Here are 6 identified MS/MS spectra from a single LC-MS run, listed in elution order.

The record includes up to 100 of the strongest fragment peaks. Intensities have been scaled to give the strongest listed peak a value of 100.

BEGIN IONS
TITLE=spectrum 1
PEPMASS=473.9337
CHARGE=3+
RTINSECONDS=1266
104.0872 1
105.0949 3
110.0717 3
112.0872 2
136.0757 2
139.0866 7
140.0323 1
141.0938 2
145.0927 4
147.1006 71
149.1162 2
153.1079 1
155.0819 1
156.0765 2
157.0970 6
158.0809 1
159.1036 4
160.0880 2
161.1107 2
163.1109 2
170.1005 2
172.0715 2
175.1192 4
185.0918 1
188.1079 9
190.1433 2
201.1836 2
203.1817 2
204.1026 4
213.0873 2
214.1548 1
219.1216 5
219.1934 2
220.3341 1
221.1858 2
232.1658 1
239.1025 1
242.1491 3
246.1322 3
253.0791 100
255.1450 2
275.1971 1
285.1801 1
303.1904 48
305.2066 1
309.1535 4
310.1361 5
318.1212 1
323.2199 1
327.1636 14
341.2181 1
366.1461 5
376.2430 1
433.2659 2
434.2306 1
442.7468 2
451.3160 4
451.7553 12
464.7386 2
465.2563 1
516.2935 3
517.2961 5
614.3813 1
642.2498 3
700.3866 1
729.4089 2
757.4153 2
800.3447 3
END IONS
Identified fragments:
451.3160 y1+ +K(+304.21)
614.3813 y2+ +Y
729.4089 y3+ +D
136.0757 immonium Y
Best match: (+304.21)-STTPDYK(+304.21)
Match probability: 0.85
Monoisotopic mass: 1418.7867 Da
Error: -5.2 ppm
Source protein: NADH dehydrogenase [ubiquinone] 1 beta subcomplex subunit 7 (C7M84_013640, A0A3R7PJ66)

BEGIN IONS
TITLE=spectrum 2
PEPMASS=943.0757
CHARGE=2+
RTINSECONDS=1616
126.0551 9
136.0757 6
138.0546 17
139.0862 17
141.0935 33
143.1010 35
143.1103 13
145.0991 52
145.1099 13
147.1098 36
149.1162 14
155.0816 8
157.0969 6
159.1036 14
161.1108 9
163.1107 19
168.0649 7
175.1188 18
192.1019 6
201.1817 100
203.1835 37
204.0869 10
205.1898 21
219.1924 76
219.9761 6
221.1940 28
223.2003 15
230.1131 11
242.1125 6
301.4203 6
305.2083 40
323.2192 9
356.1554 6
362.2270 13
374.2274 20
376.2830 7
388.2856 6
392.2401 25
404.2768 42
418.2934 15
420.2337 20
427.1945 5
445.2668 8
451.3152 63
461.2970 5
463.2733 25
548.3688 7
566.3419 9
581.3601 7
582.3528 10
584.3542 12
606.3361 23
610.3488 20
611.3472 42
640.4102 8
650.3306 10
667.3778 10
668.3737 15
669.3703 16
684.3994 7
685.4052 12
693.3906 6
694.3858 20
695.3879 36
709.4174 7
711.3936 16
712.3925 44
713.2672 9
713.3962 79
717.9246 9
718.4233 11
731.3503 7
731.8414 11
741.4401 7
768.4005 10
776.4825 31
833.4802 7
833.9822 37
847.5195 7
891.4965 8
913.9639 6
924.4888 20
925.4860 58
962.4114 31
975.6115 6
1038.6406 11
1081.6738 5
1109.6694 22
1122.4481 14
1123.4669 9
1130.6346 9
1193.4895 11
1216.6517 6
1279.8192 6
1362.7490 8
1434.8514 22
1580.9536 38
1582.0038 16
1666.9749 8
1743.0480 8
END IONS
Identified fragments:
451.3152 y1+ +K(+304.21)
566.3419 y2+ +D
776.4825 y4+ +PL
847.5195 y5+ +A
1279.8192 y6+ +K(+304.21)
640.4102 y6++
741.4401 y8++ +SD
404.2768 b1+ +(+304.21)-V
606.3361 b3+ +SD
1038.6406 b4+ +K(+304.21)
1109.6694 b5+ +A
1434.8514 b8+ +PLD
717.9246 b8++
709.4174 b8-NH3++
376.2830 a1+
1081.6738 a5+
718.4233 b8++ M+1
Best match: (+304.21)-VSDK(+304.21)APLDK(+304.21)
Match probability: 0.90
Monoisotopic mass: 1884.1448 Da
Error: -4.2 ppm
Source protein: S-(hydroxymethyl)glutathione dehydrogenase (C7M84_023832, A0A423U2Q9)

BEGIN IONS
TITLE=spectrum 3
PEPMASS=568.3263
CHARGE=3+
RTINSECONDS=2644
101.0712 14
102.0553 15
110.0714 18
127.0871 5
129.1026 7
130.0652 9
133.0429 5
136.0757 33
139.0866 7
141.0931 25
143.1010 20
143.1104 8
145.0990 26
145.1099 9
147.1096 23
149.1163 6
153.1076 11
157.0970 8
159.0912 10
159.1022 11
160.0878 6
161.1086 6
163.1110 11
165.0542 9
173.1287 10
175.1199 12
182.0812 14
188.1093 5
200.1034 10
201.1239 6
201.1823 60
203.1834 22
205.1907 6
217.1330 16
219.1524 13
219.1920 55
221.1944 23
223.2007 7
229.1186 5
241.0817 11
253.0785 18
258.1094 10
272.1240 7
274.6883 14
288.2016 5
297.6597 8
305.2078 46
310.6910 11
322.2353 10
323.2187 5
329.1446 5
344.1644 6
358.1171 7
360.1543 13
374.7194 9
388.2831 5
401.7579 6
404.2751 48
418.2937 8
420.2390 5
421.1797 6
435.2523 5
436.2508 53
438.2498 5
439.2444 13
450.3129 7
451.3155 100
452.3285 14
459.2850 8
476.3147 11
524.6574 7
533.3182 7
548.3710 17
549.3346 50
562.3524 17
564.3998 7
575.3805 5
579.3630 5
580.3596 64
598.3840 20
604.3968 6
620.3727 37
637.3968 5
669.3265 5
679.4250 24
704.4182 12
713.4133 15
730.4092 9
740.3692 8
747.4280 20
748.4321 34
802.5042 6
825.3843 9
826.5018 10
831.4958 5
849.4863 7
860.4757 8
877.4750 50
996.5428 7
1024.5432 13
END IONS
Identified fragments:
451.3155 y1+ +K(+304.21)
580.3596 y2+ +E
679.4250 y3+ +V
826.5018 y4+ +F
436.2508 b1+ +(+304.21)-M
549.3346 b2+ +L
620.3727 b3+ +A
748.4321 b4+ +Q
877.4750 b5+ +E
1024.5432 b6+ +F
562.3524 y2-H2O+
996.5428 a6+
329.1446 int AQE
101.0712 immonium Q
102.0553 immonium E
Best match: (+304.21)-MLAQEFVEK(+304.21)
Match probability: 0.99
Monoisotopic mass: 1701.9585 Da
Error: -0.8 ppm

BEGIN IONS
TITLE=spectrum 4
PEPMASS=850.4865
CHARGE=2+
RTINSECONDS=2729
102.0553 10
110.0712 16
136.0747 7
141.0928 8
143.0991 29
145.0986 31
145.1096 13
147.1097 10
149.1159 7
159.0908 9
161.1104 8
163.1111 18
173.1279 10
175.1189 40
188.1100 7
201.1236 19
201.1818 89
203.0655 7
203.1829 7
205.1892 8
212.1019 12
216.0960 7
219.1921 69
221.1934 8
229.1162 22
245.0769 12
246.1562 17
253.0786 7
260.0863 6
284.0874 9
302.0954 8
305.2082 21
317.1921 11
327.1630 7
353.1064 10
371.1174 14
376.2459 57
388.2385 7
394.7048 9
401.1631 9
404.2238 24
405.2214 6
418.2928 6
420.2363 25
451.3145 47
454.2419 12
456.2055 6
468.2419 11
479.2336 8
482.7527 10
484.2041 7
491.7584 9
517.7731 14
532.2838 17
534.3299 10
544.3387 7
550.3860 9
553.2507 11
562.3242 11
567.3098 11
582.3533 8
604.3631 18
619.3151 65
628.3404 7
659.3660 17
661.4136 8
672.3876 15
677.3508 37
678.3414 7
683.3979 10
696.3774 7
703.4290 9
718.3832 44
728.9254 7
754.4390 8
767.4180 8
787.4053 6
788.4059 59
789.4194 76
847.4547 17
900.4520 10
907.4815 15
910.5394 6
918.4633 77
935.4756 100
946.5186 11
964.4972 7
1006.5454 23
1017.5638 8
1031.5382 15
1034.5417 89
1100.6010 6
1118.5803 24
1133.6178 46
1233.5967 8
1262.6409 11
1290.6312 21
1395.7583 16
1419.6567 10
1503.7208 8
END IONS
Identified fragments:
451.3145 y1+ +K(+304.21)
582.3533 y2+ +M
683.3979 y3+ +T
754.4390 y4+ +A
376.2459 b1+ +(+304.21)-A
562.3242 b2+ +W
677.3508 b3+ +D
847.4547 b5+ +LG
946.5186 b6+ +V
1017.5638 b7+ +A
1100.6010 b8-H2O+
534.3299 a2+
159.0908 immonium W
305.2082 cleaved tag
Best match: (+304.21)-AWDLGVATMK(+304.21)
Match probability: 0.90
Monoisotopic mass: 1698.9588 Da
Error: -0.2 ppm
Source protein: peptidylprolyl isomerase (C7M84_014812, A0A423SSG0)

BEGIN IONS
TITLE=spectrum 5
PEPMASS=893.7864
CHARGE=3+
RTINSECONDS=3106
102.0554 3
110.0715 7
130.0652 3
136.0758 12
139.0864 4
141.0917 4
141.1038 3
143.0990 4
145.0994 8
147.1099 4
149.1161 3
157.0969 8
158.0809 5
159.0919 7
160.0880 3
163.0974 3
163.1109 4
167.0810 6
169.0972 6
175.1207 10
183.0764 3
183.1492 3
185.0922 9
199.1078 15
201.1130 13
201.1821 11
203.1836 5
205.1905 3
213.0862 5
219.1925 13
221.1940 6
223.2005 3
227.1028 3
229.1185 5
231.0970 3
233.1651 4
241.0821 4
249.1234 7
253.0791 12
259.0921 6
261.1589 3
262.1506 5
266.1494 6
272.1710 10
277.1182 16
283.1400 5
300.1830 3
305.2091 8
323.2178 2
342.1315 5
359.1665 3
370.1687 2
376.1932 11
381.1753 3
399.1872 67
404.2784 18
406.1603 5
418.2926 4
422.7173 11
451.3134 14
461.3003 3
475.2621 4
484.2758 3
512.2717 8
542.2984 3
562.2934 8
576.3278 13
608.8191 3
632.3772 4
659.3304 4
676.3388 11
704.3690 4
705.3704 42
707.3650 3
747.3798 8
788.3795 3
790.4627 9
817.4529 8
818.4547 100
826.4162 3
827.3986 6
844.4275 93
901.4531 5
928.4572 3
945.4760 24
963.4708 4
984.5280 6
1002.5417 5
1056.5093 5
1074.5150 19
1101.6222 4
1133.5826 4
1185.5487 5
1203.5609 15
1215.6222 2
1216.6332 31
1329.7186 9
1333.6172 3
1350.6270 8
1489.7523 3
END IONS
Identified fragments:
175.1207 y1+ +R
262.1506 y2+ +S
376.1932 y3+ +N
475.2621 y4+ +V
562.2934 y5+ +S
676.3388 y6+ +N
747.3798 y7+ +A
844.4275 y8+ +P
422.7173 y8++
945.4760 y9+ +T
1074.5150 y10+ +E
1203.5609 y11+ +E
1350.6270 y12+ +F
404.2784 b1+ +(+304.21)-V
461.3003 b2+ +G
576.3278 b3+ +D
705.3704 b4+ +E
818.4547 b5+ +I
1002.5417 b7+ +PS
1216.6332 b9+ +VD
1329.7186 b10+ +L
359.1665 y3-NH3+
826.4162 y8-H2O+
827.3986 y8-NH3+
928.4572 y9-NH3+
1056.5093 y10-H2O+
1185.5487 y11-H2O+
984.5280 b7-H2O+
790.4627 a5+
141.1038 int PA-CO
157.0969 int PS-CO
167.0810 int PS-H2O
169.0972 int PA
185.0922 int PS
199.1078 int TP
213.0862 int ET-H2O
229.1185 int DL
231.0970 int ET
233.1651 int LF-CO
241.0821 int EE-H2O
249.1234 int FE-CO
259.0921 int EE
261.1589 int LF
277.1182 int FE
283.1400 int PAN
370.1687 int PANS
399.1872 int PSVD
406.1603 int FEE
512.2717 int PSVDL
102.0554 immonium E
Best match: (+304.21)-VGDEIPSVDLFEETPANSVNSR
Match probability: 0.99
Monoisotopic mass: 2678.3342 Da
Error: +1.2 ppm
Source protein: Peroxiredoxin-5 (C7M84_006671, A0A423TEB0)

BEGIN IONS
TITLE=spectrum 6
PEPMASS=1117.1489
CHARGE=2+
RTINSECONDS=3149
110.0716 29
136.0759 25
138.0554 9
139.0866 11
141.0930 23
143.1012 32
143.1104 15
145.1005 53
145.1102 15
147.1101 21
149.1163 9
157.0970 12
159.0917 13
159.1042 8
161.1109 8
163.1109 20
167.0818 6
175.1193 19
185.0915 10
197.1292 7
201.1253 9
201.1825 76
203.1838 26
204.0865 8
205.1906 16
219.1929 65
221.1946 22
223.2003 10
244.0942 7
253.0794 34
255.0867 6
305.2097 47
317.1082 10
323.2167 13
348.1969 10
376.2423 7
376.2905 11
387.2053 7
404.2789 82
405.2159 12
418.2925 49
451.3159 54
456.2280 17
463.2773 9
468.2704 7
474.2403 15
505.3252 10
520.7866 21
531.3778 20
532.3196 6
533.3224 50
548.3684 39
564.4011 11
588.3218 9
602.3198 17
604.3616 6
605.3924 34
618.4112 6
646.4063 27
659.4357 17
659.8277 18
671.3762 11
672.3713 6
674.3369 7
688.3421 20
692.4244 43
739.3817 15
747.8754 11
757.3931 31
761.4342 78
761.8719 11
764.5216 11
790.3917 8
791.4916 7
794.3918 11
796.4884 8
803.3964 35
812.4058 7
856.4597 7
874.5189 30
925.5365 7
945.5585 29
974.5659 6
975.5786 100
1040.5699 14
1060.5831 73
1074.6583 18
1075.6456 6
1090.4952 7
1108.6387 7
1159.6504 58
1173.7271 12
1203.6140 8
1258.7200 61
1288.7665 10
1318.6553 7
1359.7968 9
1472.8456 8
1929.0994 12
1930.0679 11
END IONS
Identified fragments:
451.3159 y1+ +K(+304.21)
548.3684 y2+ +P
605.3924 y3+ +G
692.4244 y4+ +S
791.4916 y5+ +V
975.5786 y7+ +PS
1074.6583 y8+ +V
1173.7271 y9+ +V
1359.7968 y11+ +AD
1472.8456 y12+ +L
404.2789 b1+ +(+304.21)-V
533.3224 b2+ +E
646.4063 b3+ +L
761.4342 b4+ +D
874.5189 b5+ +L
945.5585 b6+ +A
1060.5831 b7+ +D
1159.6504 b8+ +V
1258.7200 b9+ +V
376.2905 a1+
505.3252 a2+
618.4112 a3+
1108.6387 prec-NH3++
157.0970 int PS-CO
167.0818 int PS-H2O
185.0915 int PS
197.1292 int VP
Best match: (+304.21)-VELDLADVVPSVSGPK(+304.21)
Match probability: 0.99
Monoisotopic mass: 2232.2827 Da
Error: +0.3 ppm
Source protein: aconitate hydratase (C7M84_008643, A0A3R7P1M2)

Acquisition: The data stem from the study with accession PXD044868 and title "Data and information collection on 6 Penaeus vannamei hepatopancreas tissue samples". The sample analysed here came from Penaeus vannamei. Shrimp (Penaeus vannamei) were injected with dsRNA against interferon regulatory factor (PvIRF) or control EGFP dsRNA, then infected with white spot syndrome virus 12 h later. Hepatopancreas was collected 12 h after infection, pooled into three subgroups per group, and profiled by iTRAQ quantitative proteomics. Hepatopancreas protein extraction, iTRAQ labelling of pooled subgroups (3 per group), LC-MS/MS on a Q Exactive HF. The peptides result from digestion with trypsin. The instrument in this experiment was Q Exactive HF.